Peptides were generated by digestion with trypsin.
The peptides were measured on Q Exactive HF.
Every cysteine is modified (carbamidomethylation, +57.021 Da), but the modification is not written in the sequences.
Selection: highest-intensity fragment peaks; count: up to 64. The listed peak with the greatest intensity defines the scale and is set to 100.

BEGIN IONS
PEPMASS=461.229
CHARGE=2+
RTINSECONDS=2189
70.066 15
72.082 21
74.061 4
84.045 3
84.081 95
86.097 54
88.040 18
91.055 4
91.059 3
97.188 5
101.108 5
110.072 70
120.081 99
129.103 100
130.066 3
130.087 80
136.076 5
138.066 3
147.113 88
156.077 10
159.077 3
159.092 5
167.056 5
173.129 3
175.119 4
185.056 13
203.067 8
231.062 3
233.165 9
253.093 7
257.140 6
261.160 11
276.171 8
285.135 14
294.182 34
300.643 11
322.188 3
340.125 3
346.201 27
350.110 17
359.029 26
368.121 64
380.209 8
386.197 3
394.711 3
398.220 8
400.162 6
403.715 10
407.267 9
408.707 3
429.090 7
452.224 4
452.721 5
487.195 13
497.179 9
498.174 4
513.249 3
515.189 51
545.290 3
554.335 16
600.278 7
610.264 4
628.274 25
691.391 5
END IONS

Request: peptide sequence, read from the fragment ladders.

The precursor at m/z 461.229 with charge 2+ has a neutral mass of 920.443 Da.

y series, read from the C-terminus, beginning at water plus a proton (19.018):
y1 147.113: +128.095 = K
y2 294.182: +147.069 = F
y3 407.267: +113.085 = L/I
y4 554.335: +147.068 = F
y5 691.391: +137.056 = H
Step from the final y ion to the whole peptide (MH+): 230.06 = a mass that would fit D + D

Series: b; read from: N-terminus; start: a proton (1.007):
b2 231.062: +230.055 = a mass that would fit D + D
b3 368.121: +137.059 = H
b4 515.189: +147.068 = F
b5 628.274: +113.085 = L/I
Last b -> MH+ - H2O (whole peptide): 275.17 = a gap that fits F + K (order open)

Partial sequence: (230.055 Da)HFLFK. Each L may be isoleucine.

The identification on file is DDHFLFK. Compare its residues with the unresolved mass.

The gap of 230.055 is DD, calculated 230.054.
The peptide's calculated mass is 920.439 Da.

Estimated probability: 99%
Ion assignments: immonium K-NH3 at 84.08, immonium L/I at 86.10, a1+ at 88.04, immonium K at 101.11, immonium H at 110.07, immonium F at 120.08, y1-H2O+ at 129.10, y1-NH3+ at 130.09, y1+ at 147.11, a2+ at 203.07, b2+ at 231.06, int(FL-CO) at 233.17, int(DH) at 253.09, int(HF-CO) at 257.14, int(FL) at 261.16, y2-H2O+ at 276.17, int(HF) at 285.14, y2+ at 294.18, a3+ at 340.13, y5++ at 346.20, b3-H2O+ at 350.11, b3+ at 368.12, y6-H2O++ at 394.71, int(HFL) at 398.22, int(DHF) at 400.16, y6++ at 403.72, y3+ at 407.27, parent-H2O++ at 452.22, a4+ at 487.20, b4-H2O+ at 497.18, int(DHFL) at 513.25, b4+ at 515.19, int(HFLF) at 545.29, y4+ at 554.34, a5+ at 600.28, b5-H2O+ at 610.26, b5+ at 628.27, y5+ at 691.39